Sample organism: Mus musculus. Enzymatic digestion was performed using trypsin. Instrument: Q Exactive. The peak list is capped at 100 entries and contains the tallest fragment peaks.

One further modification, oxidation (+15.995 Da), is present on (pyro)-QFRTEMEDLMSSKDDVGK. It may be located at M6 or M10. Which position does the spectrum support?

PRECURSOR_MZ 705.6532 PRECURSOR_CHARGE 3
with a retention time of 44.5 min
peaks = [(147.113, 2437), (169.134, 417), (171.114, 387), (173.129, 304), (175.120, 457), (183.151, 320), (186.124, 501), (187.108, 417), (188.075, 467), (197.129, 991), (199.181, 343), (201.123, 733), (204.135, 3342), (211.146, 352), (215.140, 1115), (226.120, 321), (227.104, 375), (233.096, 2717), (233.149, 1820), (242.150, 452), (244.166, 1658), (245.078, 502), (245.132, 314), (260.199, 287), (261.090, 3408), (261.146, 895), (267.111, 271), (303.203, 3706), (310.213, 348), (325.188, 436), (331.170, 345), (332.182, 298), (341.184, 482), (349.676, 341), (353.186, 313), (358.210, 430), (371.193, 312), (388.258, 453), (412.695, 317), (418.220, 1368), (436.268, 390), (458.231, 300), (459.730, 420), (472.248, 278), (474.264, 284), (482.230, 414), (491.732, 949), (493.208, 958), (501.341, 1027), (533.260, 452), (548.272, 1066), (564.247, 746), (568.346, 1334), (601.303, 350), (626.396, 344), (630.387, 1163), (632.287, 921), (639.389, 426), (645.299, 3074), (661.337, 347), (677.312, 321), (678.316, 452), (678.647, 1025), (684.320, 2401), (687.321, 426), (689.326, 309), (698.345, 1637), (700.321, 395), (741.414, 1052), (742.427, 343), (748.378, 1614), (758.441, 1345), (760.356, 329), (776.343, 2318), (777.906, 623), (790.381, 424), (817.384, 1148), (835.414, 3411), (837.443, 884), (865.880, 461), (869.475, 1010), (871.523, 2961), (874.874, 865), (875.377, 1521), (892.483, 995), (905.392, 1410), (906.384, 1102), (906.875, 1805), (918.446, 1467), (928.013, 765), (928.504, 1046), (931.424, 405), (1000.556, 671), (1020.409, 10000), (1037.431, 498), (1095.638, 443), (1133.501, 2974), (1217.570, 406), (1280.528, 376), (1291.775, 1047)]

The peptide is (pyro)-QFRTEMEDLM(ox)SSKDDVGK, with the modification on M10. b6 at 776.343, b8 at 1020.409 and b9 at 1133.501 can be matched with the modification on M10, but not with it on M6.

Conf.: 99%
What each peak is: b8 1020.409, y3 303.203, y8 835.414, y2 204.135, b5 645.299, b9 1133.501, y1 147.113, precursor-CH4SO(3+) 684.320, b6 776.343, b15(2+) 906.875, y7 748.378, b7 905.392, y10(2+) 548.272, y9(2+) 491.732, y2-H2O 186.124, y5 533.260, y9-CH4SO(2+) 459.730, y2-NH3 187.108, b10 1280.528